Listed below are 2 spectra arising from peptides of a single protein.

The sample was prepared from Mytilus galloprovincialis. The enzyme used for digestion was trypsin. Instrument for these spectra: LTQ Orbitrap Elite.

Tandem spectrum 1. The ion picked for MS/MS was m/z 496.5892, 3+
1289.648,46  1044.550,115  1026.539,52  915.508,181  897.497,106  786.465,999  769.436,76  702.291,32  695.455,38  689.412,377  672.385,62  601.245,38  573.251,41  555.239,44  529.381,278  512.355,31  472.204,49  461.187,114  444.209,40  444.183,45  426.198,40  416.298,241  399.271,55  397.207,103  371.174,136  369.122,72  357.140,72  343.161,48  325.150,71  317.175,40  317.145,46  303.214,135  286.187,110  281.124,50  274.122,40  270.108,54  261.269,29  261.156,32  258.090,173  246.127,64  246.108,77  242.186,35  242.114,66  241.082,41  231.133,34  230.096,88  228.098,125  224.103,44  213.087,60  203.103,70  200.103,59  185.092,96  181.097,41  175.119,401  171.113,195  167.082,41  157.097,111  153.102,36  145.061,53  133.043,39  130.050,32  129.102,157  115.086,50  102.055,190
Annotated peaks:
  175.119 y1 +R
  303.214 y2 +K
  416.298 y3 +L
  529.381 y4 +L
  689.412 y5 +C[+57.0215]
  786.465 y6 +P
  915.508 y7 +E
  1044.550 y8 +E
  1289.648 y11 +SGT
  343.161 b4
  444.209 b5 +T
  573.251 b6 +E
  702.291 b7 +E
  286.187 y2-NH3
  399.271 y3-NH3
  512.355 y4-NH3
  672.385 y5-NH3
  769.436 y6-NH3
  897.497 y7-H2O
  1026.539 y8-H2O
  181.097 b2-H2O
  325.150 b4-H2O
  426.198 b5-H2O
  555.239 b6-H2O
  171.113 a2
  145.061 SG internal
  157.097 PS-CO internal
  167.082 PS-H2O internal
  185.092 PS internal
  224.103 PSG-H2O internal
  228.098 SGT-H2O internal
  230.096 PC[+57.0215]-CO internal
  242.114 PSG internal
  242.186 LK internal
  246.108 SGT internal
  246.127 C[+57.0215]L-CO internal
  258.090 PC[+57.0215] internal
  274.122 C[+57.0215]L internal
  371.174 PC[+57.0215]L internal
  472.204 PSGTE internal
  601.245 PSGTEE internal
  102.055 imm. E
  133.043 imm. C(cam)
Leading candidate: TPSGTEEPC[+57.0215]LLKR
Chance of being right: 99%

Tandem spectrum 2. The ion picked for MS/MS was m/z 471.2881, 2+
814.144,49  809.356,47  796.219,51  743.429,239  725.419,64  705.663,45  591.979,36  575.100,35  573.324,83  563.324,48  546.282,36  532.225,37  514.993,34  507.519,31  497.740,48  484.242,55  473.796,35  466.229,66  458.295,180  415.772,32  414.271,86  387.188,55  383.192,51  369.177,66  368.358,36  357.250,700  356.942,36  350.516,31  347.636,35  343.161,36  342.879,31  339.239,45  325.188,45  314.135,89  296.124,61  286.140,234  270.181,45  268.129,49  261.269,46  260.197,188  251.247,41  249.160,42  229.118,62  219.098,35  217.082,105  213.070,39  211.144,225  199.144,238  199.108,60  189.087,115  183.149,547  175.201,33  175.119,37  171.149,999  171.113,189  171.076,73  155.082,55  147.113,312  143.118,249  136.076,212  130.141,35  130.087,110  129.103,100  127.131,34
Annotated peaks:
  147.113 y1 +K
  260.197 y2 +I
  357.250 y3 +P
  458.295 y4 +T
  573.324 y5 +D
  743.429 y7 +GL
  199.144 b2 +VV
  129.103 y1-H2O
  130.087 y1-NH3
  339.239 y3-H2O
  725.419 y7-H2O
  171.149 a2
  143.118 GL-CO internal
  171.113 GL internal
  183.149 PI-CO internal
  189.087 DT-CO internal
  199.108 TP internal
  211.144 PI internal
  217.082 DT internal
  229.118 LD internal
  270.181 VGL internal
  286.140 GLD internal
  296.124 DTP-H2O internal
  314.135 DTP internal
  387.188 GLDT internal
Leading candidate: VVGLDTPIK
Chance of being right: 99%

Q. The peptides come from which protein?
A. Calponin-homology (CH) domain-containing protein (MGAL_10B092334B, A0A8B6CEG0).